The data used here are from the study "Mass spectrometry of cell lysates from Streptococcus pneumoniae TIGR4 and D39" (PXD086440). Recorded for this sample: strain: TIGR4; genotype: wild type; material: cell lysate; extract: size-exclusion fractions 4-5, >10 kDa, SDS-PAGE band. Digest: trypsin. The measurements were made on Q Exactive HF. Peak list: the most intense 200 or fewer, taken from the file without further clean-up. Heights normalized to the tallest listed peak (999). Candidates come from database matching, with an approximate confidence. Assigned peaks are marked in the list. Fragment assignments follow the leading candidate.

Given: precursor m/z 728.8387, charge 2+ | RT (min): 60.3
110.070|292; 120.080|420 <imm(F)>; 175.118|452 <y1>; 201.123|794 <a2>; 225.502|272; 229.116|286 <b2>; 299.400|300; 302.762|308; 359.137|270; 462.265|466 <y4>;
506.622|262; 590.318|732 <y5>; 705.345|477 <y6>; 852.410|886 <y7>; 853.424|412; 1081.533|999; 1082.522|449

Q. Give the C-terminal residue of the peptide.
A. Residue: arginine (R).

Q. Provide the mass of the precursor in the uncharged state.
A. The neutral mass is 1455.663 Da, from (m/z − 1.00728) × 2.

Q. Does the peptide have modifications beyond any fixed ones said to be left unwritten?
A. Yes, it is modified: oxidation on M3.

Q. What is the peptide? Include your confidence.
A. DLM(ox)TQFDQSSLR
Conf.: very high, 99%

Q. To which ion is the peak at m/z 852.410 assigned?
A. m/z 852.410 is y7: the last 7 residues (FDQSSLR), charge 1+.

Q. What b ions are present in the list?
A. b2.

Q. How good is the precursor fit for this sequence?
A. -2.4 ppm, based on a calculated m/z of 728.8405.